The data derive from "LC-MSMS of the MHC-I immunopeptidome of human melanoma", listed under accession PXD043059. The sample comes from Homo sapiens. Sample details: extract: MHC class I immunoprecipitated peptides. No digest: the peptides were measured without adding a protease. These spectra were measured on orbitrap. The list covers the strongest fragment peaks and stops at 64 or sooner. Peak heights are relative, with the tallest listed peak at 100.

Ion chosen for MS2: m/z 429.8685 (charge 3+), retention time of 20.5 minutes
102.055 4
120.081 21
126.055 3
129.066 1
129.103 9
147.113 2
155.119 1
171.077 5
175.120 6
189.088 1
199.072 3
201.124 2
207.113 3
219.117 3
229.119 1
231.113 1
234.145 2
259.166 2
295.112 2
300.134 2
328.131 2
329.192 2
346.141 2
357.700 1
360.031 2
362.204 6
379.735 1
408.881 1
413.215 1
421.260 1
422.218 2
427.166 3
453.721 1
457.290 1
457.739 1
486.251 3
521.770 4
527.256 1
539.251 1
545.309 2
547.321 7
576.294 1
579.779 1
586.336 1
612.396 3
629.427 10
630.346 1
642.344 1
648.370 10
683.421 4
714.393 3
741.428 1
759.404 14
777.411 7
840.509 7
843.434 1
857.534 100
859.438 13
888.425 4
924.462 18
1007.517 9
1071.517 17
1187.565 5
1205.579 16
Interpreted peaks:
102.055,a1
120.081,Imm-F
129.103,y1-H2O
147.113,y1
189.088,a2
199.072,b2-H2O
234.145,y2
346.141,b3-H2O
362.204,y4
453.721,y9-H2O^2
527.256,y10-H2O^2
547.321,y6
579.779,y11^2
648.370,y7
759.404,y8-H2O
777.411,y8
1007.517,y10-CH4SO
1071.517,y10
Peptide: ESFM(+15.99)ETGKGASK, very high, 99%
Chemical formula: C53H86N14O21S
Theoretical neutral mass: 1286.5813 Da
Error: +1.9 ppm
Explained intensity: 32%
Protein's organism: Homo sapiens